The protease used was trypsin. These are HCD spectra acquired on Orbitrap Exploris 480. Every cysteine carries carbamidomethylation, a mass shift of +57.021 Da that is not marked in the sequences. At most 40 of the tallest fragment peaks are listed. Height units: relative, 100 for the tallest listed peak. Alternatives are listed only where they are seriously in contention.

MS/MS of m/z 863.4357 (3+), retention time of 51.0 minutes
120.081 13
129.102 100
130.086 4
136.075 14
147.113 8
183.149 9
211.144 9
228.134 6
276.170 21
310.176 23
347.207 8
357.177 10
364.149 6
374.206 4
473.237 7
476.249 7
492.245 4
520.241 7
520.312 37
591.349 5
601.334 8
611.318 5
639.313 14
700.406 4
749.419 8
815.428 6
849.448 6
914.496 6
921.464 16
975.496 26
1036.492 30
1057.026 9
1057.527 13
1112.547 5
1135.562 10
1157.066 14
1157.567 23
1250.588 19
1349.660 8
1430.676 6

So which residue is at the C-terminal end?
Lysine (K).

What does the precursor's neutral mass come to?
It comes to 2587.285 Da, via (m/z − 1.00728) × 3.

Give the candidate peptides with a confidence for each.
1. FKAEYPIFDKVDVN[+0.9840]GDSAAPIYK (almost certain, 99%)

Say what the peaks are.
immonium F (120.081), y1-H2O (129.102), y1-NH3 (130.086), immonium Y (136.075), y1 (147.113), int. PI-CO (183.149), int. PI (211.144), b2 (276.170), y2 (310.176), b3 (347.207), int. AEY (364.149), int. YPI (374.206), int. PIFD (473.237), b4 (476.249), int. KAEY (492.245), y4 (520.312), y5 (591.349), int. PIFDK (601.334), b10-H2O(2+) (611.318), b5 (639.313), int. PIFDKV (700.406), y7 (749.419), b7 (849.448), y9 (921.464), y18(2+) (975.496), y10 (1036.492), y19(2+) (1057.026), y19(2+)+i (1057.527), y20-H2O(2+) (1112.547), y11 (1135.562), y21(2+) (1157.066), y21(2+)+i (1157.567), y12 (1250.588), y13 (1349.660)